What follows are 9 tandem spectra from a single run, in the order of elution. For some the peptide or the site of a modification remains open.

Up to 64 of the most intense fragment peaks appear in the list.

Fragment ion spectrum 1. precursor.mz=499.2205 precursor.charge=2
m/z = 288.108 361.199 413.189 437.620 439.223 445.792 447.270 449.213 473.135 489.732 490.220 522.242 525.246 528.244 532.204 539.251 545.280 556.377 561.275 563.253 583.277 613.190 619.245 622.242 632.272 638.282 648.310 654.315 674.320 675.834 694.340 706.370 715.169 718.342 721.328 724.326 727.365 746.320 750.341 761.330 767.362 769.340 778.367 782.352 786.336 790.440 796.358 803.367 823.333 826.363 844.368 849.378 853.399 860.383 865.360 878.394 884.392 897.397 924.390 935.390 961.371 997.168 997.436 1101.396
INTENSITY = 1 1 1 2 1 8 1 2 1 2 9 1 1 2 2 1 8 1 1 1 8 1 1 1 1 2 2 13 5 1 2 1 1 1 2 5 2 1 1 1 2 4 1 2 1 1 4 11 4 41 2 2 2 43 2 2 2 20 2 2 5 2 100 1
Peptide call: HGEEPSWR
Probability correct: 95%
Calculated mass: 996.4413 Da
Precursor error: -14.9 ppm
Neutral mass: 996.426 Da
Marked peaks:
mz,ion
361.199,y2
490.220,parent-H2O 2+
528.244,y4-NH3
532.204,b5-H2O
545.280,y4
619.245,b6-H2O
674.320,y5
786.336,y6-NH3
803.367,y6
823.333,b7
860.383,y7

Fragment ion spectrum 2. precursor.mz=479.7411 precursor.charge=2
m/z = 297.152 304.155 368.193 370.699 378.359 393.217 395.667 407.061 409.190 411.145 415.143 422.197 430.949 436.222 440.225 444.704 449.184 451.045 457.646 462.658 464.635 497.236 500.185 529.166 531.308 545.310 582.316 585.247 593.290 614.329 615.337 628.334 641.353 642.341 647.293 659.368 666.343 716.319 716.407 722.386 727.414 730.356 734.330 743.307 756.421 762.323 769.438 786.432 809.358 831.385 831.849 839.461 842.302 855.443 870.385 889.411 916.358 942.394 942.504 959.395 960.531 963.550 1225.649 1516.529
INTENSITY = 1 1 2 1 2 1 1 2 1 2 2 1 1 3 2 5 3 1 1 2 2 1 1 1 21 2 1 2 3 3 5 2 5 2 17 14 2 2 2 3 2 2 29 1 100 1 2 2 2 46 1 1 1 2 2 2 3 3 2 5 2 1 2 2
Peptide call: SDPQAAIEK
Probability correct: 60%
Neutral mass: 957.468 Da
Marked peaks:
mz,ion
368.193,int PQAA
411.145,b4-NH3
436.222,y8 2+
531.308,y5
641.353,y6-H2O
642.341,y6-NH3
659.368,y6
756.421,y7

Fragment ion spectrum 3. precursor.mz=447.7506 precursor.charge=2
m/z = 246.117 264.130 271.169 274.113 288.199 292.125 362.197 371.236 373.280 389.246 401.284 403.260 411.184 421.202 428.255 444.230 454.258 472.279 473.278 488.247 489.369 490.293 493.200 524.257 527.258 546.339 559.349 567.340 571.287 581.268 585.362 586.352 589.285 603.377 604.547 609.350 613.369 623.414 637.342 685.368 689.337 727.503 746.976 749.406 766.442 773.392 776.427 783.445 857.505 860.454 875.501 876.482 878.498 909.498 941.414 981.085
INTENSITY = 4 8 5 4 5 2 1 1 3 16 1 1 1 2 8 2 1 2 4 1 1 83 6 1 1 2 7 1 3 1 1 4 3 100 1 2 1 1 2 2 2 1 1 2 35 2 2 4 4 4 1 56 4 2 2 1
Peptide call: QYITTIR
Probability correct: 95%
Calculated mass: 893.4971 Da
Precursor error: -11.6 ppm
Neutral mass: 893.487 Da
Marked peaks:
mz,ion
264.130,a2
271.169,y2-NH3
274.113,b2-H2O
288.199,y2
292.125,b2
371.236,y3-H2O
389.246,y3
472.279,y4-H2O
488.247,b4-H2O
490.293,y4
585.362,y5-H2O
586.352,y5-NH3
589.285,b5-H2O
603.377,y5
749.406,y6-NH3
766.442,y6

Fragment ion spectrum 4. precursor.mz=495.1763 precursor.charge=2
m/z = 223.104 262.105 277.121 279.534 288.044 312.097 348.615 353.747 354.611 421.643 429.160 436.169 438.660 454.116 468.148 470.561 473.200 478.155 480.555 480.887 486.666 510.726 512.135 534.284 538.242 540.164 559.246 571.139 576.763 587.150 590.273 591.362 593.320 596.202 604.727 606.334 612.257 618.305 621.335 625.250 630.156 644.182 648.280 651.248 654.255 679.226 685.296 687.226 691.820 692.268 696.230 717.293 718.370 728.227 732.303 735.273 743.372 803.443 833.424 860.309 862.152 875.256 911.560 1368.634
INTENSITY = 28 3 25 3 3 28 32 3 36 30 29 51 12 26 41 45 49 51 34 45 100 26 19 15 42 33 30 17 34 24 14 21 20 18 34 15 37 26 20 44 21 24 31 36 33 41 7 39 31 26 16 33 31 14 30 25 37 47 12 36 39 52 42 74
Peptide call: no confident match
Neutral mass: 988.338 Da

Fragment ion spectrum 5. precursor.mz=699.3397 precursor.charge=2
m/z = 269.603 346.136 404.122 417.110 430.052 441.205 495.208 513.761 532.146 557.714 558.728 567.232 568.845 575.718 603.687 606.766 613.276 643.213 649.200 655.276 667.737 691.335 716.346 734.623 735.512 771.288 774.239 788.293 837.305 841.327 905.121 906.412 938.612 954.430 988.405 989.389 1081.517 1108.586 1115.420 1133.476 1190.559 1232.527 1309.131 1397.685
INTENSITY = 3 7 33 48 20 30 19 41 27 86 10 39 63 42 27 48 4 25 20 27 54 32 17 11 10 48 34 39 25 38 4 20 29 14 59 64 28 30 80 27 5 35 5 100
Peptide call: not identified
Neutral mass: 1396.665 Da

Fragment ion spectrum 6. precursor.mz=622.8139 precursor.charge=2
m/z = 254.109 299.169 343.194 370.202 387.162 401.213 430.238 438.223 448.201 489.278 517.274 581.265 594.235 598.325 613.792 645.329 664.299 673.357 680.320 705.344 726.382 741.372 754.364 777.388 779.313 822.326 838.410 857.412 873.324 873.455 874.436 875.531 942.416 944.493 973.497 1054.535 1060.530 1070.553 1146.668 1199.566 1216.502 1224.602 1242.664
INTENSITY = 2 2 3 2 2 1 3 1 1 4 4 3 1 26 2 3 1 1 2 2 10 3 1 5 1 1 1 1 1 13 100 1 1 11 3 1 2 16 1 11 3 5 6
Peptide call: SSPVPPVGYADR
Probability correct: 90%
Calculated mass: 1243.6197 Da
Precursor error: -5.2 ppm
Neutral mass: 1243.613 Da
Marked peaks:
mz,ion
254.109,b3-H2O
581.265,y5
680.320,y6
777.388,y7
857.412,y8-NH3
874.436,y8
973.497,y9
1070.553,y10
Likely interfering peptide: GLQAFQPAPASR (2+, m/z 621.83): b3 299.169, y4 430.238, b5 517.274, y6 598.325, b6 645.329, y7 726.382, y8 873.455, y9 944.493

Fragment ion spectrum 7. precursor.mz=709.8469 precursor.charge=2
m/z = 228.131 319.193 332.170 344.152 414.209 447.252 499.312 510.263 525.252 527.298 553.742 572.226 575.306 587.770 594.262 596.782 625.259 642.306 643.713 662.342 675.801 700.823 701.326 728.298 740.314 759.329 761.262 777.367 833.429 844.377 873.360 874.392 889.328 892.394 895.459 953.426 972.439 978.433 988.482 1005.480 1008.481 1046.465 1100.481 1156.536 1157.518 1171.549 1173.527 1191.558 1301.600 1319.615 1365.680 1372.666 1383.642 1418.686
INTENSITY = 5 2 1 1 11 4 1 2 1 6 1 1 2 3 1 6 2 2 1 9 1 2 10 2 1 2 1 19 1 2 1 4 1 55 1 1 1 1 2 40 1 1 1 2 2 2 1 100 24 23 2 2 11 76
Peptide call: unassigned
Neutral mass: 1417.679 Da

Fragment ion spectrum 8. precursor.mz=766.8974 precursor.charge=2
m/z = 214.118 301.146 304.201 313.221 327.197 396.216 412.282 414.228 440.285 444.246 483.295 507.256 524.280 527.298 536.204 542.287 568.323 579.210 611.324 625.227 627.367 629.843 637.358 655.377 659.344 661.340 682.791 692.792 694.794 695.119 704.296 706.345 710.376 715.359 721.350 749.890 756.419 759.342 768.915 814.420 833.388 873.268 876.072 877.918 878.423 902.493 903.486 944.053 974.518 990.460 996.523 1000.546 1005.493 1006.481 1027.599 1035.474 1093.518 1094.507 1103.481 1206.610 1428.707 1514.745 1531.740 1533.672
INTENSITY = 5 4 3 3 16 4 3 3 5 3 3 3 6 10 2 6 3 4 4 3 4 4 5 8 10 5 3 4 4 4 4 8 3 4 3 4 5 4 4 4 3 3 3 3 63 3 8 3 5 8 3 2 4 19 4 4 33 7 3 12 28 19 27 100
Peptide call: none found
Neutral mass: 1531.780 Da

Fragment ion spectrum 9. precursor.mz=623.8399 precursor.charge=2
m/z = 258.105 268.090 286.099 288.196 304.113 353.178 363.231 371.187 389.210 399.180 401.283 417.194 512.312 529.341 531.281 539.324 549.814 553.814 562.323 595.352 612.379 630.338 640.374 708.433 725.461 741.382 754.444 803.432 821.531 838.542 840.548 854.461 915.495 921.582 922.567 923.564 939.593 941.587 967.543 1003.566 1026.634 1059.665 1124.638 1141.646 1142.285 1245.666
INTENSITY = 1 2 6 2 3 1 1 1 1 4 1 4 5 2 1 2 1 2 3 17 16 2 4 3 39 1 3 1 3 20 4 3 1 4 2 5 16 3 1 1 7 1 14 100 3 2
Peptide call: no reliable match
Neutral mass: 1245.665 Da

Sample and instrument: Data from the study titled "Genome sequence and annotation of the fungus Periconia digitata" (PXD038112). The sample originates from Periconia digitata. Proteomic data were generated to support genome annotation of the fungus Periconia digitata, grown in several liquid media. Mycelium proteins were extracted sequentially with different buffers and analysed by LC-MS/MS. Protein cleavage by trypsin. Run on timsTOF Pro.